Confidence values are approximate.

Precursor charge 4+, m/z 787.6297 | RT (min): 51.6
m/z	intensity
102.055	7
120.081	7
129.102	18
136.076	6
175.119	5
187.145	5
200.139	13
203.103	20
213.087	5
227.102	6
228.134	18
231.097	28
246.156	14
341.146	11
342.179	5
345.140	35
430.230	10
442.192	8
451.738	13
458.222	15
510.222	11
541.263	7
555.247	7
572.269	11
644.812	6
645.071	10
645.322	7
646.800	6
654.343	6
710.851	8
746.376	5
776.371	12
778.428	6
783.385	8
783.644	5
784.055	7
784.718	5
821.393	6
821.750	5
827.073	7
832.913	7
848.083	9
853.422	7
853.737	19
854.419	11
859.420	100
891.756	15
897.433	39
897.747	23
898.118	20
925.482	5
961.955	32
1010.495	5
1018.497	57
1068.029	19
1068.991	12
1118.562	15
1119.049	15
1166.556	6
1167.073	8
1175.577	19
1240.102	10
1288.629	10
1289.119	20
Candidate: TENLNPENTVLEEIMKCSAEIREEEAR (prob. 0.99)
PTMs: none | Monoisotopic mass: 3146.4860 Da | Bonds covered: 18 of 26 | Protein match: ABC transporter related (Amuc_0996, B2UQT9) | Position in protein: 389-415 | Taxon: Akkermansia muciniphila | Order not fixed by the main ion series: T1-E2, C17-E20, I21-E25
Peak annotations: y22^3+ (859.420); y17^2+ (1018.497); y15^2+ (897.433); b3 (345.140); y16^2+ (961.955); b2 (231.097); a2 (203.103); y18^2+ (1068.029); y20^2+ (1175.577); internal NL (228.134); y19^2+ (1118.562); b4 (458.222); y2 (246.156); internal NL-CO (200.139); y7^2+ (451.738); y13^2+ (776.371); internal NPE (341.146); b5 (572.269); y22^2+ (1288.629); a4 (430.230); y21^2+ (1240.102); y20-NH3^2+ (1167.073); y12^2+ (710.851); precursor-NH3^4+ (783.385); internal PENT (442.192); y21^3+ (827.073); imm(E) (102.055); b5-NH3 (555.247); y20^3+ (784.055); internal PENTV (541.263); y14^2+ (832.913); y20-H2O^2+ (1166.556); internal PE (227.102); y11^2+ (646.800); internal NLN (342.179); y1 (175.119); b2-H2O (213.087)

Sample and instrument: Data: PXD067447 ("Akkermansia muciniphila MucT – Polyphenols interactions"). The sample material stems from Akkermansia muciniphila ATCC BAA-835. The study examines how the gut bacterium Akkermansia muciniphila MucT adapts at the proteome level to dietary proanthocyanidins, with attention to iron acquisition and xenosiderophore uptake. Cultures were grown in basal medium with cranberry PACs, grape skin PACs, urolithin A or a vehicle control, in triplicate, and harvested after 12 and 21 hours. The protease here was trypsin. Instrument: Orbitrap Exploris 480 (fragmentation by HCD).